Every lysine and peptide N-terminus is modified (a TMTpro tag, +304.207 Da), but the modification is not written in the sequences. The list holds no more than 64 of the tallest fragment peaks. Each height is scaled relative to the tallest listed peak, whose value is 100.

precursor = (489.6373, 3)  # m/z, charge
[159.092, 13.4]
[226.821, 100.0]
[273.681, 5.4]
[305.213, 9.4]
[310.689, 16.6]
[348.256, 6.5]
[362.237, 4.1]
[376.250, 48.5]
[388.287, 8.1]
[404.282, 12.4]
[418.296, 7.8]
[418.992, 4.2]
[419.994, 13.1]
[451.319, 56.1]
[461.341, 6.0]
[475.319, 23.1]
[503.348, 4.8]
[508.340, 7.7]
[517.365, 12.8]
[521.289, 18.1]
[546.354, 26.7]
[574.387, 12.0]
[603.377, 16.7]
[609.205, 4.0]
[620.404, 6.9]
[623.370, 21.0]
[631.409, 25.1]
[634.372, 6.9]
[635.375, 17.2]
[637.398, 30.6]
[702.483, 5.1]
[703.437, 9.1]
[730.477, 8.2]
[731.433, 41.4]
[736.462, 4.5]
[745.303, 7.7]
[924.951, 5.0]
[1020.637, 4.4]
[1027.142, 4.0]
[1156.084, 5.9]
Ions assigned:
* 451.32 = y1 +K
* 637.40 = y2 +W
* 736.46 = y3 +V
* 362.24 = b1 +G
* 475.32 = b2 +L
* 546.35 = b3 +A
* 603.38 = b4 +G
* 731.43 = b5 +Q
* 310.69 = y2-NH3++
* 703.44 = a5
* 159.09 = W immonium
* 305.21 = intact tag
Leading candidate: GLAGQVWK
ID confidence: 99%
Modified residues: only the fixed ones | Chemical formula: C56[13C]14H113N13[15N]4O16 | Precursor error: -0.1 ppm | Backbone bonds with an ion: 7 of 7 | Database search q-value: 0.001 | Order not shown by the fragments: none

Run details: For digestion, trypsin was used. Spectra from Orbitrap Fusion Lumos.